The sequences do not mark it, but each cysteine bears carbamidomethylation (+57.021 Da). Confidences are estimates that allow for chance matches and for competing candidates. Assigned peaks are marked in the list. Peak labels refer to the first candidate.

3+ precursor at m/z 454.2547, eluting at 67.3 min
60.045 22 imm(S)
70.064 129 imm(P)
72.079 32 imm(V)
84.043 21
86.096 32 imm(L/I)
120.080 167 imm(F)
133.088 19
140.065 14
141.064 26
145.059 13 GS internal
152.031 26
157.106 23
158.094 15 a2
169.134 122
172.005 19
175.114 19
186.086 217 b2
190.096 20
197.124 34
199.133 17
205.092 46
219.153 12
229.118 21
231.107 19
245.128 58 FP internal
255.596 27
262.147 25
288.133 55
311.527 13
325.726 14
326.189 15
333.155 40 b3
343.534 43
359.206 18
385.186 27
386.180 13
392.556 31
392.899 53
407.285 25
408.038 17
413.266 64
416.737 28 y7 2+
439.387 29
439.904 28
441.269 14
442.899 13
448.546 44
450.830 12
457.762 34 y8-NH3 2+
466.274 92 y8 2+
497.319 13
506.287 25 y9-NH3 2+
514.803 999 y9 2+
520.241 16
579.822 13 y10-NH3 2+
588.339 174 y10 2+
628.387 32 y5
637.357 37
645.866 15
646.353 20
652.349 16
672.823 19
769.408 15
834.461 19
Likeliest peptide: ANFPVFGSIRPR (90%)
Share of listed intensity explained: 64%; Bonds covered: 5 of 11; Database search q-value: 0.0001; Neutral mass: 1359.742 Da; Order not fixed by the main ion series: A1-N2, F6-G7, S8-R12

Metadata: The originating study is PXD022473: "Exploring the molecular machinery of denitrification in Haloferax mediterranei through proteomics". Species of origin: Haloferax mediterranei ATCC 33500. Sample conditions: strain: R-4 (ATCC 33500); material: membrane fraction (detergent micelles); genotype: wild type; treatment: anaerobic with 50 mM nitrate (denitrifying); time: 6 days anaerobic incubation; medium: 20% salt water with 0.5% yeast extract; extract: Triton X-100 solubilised membrane proteins; method: reversed-phase peptide LC, positive ESI QTOF, Auto MS/MS. Enzymatic digestion was performed using trypsin. Fragmented by CID.